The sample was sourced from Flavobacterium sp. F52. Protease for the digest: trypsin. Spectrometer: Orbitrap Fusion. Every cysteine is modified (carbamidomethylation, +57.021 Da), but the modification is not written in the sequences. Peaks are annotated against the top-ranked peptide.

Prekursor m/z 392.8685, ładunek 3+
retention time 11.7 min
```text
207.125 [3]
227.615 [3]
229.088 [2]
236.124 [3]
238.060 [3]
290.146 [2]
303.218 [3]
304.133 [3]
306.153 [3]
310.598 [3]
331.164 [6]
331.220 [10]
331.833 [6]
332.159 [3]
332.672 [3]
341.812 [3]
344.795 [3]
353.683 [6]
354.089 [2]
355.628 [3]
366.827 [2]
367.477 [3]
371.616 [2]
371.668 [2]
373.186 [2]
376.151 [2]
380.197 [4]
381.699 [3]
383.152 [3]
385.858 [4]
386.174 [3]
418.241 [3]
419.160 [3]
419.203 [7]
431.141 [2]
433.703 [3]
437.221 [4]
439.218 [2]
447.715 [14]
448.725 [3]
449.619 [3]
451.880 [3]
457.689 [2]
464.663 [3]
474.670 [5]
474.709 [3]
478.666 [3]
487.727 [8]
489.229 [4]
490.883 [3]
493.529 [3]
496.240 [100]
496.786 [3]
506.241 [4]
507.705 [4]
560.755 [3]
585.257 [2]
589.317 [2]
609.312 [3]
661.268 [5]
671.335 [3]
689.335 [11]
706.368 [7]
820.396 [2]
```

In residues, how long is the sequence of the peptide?
10 residues.

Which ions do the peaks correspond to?
y2 +RR (331.220) | y4 +YD (609.312) | y5 +P (706.368) | y5(2+) (353.683) | y6(2+) +M (419.203) | y7(2+) +G (447.715) | y8(2+) +P (496.240) | y8(3+) (331.164) | b5(2+) (236.124) | y5-NH3 (689.335) | y8-NH3(2+) (487.727) | int(PYD) (376.151) | int(PGMPYD) (661.268)

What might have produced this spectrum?
  GKPGMPYDRR	99%